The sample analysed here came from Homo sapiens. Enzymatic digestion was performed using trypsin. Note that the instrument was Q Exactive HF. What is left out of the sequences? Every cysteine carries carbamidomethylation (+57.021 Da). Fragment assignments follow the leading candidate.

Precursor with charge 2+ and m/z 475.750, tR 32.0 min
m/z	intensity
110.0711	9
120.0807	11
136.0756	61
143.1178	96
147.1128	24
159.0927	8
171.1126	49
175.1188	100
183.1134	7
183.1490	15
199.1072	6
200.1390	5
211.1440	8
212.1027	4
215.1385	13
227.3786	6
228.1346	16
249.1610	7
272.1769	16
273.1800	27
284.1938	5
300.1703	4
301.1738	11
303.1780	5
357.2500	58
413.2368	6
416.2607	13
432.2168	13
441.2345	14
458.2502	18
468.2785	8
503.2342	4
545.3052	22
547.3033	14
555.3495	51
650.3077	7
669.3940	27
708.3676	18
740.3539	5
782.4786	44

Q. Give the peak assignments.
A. y1 175.1188 | y3 432.2168 | y4 545.3052 | y5 708.3676 | a2 215.1385 | imm Y 136.0756

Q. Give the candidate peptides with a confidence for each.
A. ELYLQER (prob. 95%)

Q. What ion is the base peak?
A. m/z 175.1188 is labelled y1, which refers to the last residue (R), charge 1+.

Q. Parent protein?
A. Isoform 2 of 1-phosphatidylinositol 4,5-bisphosphate phosphodiesterase delta-1 (PLCD1, P51178-2), residues 14 to 20.